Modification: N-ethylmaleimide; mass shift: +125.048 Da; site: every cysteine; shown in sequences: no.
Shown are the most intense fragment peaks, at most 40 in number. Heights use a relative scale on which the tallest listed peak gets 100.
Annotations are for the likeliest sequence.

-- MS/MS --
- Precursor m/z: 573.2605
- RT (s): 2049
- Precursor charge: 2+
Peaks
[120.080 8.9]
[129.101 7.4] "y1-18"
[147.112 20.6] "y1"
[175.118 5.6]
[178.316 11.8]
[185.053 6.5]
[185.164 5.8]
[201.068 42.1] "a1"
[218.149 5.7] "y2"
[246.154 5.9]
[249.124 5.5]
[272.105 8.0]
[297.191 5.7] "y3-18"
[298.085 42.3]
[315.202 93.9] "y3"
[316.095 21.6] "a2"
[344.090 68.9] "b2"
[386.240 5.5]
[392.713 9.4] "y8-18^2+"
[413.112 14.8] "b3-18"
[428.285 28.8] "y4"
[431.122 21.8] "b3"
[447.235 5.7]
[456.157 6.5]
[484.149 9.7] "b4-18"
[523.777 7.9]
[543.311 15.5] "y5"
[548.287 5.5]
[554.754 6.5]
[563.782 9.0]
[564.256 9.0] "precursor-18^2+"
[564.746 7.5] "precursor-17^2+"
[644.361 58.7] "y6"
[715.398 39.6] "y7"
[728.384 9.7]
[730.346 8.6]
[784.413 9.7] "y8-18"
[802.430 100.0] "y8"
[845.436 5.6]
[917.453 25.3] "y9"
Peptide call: CDSATDLPAK
ID confidence: very strong, 99%
Modifications: only the fixed ones | Elemental formula: C47H76N12O19S | Monoisotopic mass: 1144.5070 Da | Precursor error: -0.5 ppm | Explained intensity: 78% | Bond coverage: 9 of 9 | Source protein: Acetolactate synthase (FGENESH: predicted gene_7.528, A0A0K3CI38) | Species: Rhodotorula toruloides | Measured neutral mass: 1144.506 Da

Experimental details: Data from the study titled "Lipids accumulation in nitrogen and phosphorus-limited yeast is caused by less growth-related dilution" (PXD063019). The study's record names Yarrowia lipolytica and Rhodotorula toruloides. Experimental condition: strain: IFO0880; material: cells; method: label-free data-dependent acquisition, Orbitrap Fusion Lumos. Digestion enzyme: trypsin. Fragmentation was done with HCD.